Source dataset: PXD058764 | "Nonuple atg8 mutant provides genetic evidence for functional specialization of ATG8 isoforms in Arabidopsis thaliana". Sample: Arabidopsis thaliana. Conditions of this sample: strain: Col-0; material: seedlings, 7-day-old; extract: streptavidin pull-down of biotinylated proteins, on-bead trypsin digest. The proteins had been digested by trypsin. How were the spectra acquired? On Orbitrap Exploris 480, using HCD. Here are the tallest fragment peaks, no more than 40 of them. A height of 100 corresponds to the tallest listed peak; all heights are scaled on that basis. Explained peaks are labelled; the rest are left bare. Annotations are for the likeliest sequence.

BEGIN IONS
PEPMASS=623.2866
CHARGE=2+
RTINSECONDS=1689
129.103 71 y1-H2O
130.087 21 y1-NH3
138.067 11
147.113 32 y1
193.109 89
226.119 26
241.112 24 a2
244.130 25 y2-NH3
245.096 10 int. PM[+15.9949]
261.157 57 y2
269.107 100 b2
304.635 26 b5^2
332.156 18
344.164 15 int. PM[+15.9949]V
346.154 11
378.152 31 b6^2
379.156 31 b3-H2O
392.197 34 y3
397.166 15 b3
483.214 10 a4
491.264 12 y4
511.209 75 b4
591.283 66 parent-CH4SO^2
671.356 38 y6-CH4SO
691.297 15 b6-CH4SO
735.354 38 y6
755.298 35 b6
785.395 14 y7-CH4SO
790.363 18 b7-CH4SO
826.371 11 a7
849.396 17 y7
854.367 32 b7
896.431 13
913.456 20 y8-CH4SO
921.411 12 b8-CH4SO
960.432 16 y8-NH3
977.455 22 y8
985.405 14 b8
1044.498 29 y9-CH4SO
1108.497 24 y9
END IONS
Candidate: HMQNPM[+15.9949]VMNK (0.80); alternatively HMQNP[+15.9949]MVMNK (0.10)
Localization is not certain.